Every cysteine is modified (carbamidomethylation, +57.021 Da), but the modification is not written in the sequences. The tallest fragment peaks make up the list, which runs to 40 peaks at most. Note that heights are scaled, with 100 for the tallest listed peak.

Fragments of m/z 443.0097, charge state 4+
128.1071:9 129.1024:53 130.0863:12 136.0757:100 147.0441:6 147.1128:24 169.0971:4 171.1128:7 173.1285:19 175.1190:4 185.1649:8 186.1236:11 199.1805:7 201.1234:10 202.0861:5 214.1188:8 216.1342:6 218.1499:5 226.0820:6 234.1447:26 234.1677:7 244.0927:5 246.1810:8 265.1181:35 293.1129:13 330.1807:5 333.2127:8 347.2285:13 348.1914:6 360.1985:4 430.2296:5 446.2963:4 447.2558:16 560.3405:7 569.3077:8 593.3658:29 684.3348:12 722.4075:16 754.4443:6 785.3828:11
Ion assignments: {"129.1024": "y1-H2O", "234.1447": "y2", "147.1128": "y1", "447.2558": "y4", "130.0863": "y1-NH3", "333.2127": "y3", "234.1677": "b4(2+)", "560.3405": "y5", "216.1342": "y2-H2O", "430.2296": "y4-NH3"}
Candidate: IKKPDLTAVNELNVSK (90%)
Mods: none
Molecular formula: C78H137N21O25
Calculated monoisotopic mass: 1768.0094 Da
Mass error: +0.1 ppm
Bonds covered: 6 of 15
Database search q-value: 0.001
Observed mass: 1768.010 Da

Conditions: The peptides result from digestion with trypsin. Spectrometer: Q Exactive.